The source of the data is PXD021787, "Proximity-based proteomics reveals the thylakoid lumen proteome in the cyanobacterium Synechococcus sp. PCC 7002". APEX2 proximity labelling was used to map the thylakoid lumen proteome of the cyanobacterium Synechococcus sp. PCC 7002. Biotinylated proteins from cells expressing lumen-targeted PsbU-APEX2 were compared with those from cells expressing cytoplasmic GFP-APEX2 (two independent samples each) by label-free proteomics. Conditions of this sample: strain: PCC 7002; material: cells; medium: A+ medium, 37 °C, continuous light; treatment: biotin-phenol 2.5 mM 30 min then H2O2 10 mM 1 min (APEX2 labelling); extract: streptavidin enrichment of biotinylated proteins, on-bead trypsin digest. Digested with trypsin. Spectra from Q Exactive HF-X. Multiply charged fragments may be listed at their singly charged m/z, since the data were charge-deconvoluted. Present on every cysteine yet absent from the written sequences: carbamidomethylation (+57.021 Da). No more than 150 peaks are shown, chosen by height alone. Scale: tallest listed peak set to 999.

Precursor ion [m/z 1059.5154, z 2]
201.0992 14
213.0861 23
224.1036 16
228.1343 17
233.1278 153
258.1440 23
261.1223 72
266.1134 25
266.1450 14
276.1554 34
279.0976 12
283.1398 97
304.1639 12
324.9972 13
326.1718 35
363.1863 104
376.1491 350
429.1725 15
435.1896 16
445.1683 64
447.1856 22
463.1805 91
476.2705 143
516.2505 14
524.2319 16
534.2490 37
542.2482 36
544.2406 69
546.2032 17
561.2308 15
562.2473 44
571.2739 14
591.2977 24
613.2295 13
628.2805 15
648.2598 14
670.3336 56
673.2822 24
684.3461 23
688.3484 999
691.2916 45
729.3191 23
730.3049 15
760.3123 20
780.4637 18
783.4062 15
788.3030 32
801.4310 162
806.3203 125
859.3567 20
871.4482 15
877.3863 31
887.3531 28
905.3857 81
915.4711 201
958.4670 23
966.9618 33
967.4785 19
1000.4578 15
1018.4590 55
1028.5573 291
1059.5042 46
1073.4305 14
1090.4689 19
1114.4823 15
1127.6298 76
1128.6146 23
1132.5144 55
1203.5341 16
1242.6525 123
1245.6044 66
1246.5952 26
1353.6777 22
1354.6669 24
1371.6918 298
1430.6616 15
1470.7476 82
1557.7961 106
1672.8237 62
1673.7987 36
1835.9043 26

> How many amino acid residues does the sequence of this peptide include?
A total of 19 residues.

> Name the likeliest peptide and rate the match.
NAPYDSVEDVLNIPDLSEK, probability 99%

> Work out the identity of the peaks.
213.0861 (internal PD) | 228.1343 (internal LN) | 233.1278 (internal PY-CO) | 258.1440 (y2-H2O) | 261.1223 (internal PY) | 266.1134 (b3-NH3) | 276.1554 (y2) | 279.0976 (internal YD) | 283.1398 (b3) | 326.1718 (internal IPD) | 363.1863 (y3) | 376.1491 (internal PYD) | 429.1725 (b4-NH3) | 447.1856 (internal APYD) | 463.1805 (internal PYDS) | 476.2705 (y4) | 561.2308 (b5) | 562.2473 (internal PYDSV) | 591.2977 (y5) | 648.2598 (b6) | 670.3336 (y6-H2O) | 688.3484 (y6) | 691.2916 (internal PYDSVE) | 729.3191 (b7-H2O) | 730.3049 (b7-NH3) | 801.4310 (y7) | 859.3567 (b8-NH3) | 915.4711 (y8) | 958.4670 (y17-NH3++) | 966.9618 (y17++) | 1028.5573 (y9) | 1073.4305 (b10-NH3) | 1090.4689 (b10) | 1127.6298 (y10) | 1203.5341 (b11) | 1242.6525 (y11) | 1353.6777 (y12-H2O) | 1354.6669 (y12-NH3) | 1371.6918 (y12) | 1430.6616 (b13) | 1470.7476 (y13) | 1557.7961 (y14) | 1672.8237 (y15) | 1835.9043 (y16)

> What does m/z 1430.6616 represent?
The ion observed at m/z 1430.6616 is b13. It represents the first 13 residues (NAPYDSVEDVLNI), charge 1+.